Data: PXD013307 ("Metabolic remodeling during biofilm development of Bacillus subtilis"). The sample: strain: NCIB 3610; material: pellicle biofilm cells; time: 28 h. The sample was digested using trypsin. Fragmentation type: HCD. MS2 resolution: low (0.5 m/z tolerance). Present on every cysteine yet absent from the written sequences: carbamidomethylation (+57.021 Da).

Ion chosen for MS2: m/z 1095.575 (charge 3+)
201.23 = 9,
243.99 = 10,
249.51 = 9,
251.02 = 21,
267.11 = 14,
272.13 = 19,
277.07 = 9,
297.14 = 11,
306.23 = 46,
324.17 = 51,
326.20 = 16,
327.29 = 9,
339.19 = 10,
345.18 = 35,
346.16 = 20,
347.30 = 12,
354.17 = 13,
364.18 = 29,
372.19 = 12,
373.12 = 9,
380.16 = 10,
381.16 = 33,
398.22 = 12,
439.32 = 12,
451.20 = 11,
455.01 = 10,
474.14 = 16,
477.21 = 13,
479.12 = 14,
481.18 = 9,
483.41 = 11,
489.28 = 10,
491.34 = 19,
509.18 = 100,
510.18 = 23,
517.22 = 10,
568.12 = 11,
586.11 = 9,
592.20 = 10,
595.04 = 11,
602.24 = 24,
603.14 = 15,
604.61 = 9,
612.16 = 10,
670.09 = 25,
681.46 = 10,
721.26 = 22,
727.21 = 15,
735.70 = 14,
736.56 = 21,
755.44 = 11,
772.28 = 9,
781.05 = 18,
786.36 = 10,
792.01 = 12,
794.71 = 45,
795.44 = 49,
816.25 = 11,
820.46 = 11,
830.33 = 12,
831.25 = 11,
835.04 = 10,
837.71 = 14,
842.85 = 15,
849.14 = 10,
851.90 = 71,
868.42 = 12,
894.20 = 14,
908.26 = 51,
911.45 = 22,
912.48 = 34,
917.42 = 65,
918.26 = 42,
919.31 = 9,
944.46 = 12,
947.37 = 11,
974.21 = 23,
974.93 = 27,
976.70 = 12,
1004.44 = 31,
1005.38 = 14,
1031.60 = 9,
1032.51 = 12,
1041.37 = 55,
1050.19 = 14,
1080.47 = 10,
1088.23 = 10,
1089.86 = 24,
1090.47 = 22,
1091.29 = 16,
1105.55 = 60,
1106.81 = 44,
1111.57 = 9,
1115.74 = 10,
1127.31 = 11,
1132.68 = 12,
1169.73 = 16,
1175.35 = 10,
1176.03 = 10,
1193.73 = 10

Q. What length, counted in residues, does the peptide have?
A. 29 residues long.

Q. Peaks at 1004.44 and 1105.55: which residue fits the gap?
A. Measured gap 101.11 versus residue mass 101.05: a match to threonine (T).

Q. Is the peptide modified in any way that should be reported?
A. Nope.

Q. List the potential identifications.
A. HGEGKPDLLYIDLHLIHEVTSPQAFEGLR
ID confidence: almost certain

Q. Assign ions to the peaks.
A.
ion	m/z
b_3	324.17
y_3	345.18
b_4	381.16
y_4	474.14
b_5	509.18
b_5 isotope	510.18
b_7	721.26
b_14++	794.71
y_7	820.46
y_15++	849.14
b_15++	851.90
b_16++	908.26
y_8	917.42
y_8 isotope	918.26
b_9	947.37
y_17++	974.21
b_17++	976.70
y_9	1004.44
y_9 isotope	1005.38
y_18++	1031.60
b_18++	1041.37
y_19++	1088.23
b_19++	1090.47
y_10	1105.55
y_20++	1169.73

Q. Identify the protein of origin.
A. 3-isopropylmalate dehydratase large subunit (leuC, P80858), residues 18 to 46.

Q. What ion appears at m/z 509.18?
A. m/z 509.18 is identified as b_5, representing the first 5 residues (HGEGK), charge 1+.

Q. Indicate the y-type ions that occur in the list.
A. y3, y4, y7, y8, y9, y10, y15, y17, y18, y19 and y20.

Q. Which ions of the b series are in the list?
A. b3, b4, b5, b7, b9, b14, b15, b16, b17, b18 and b19.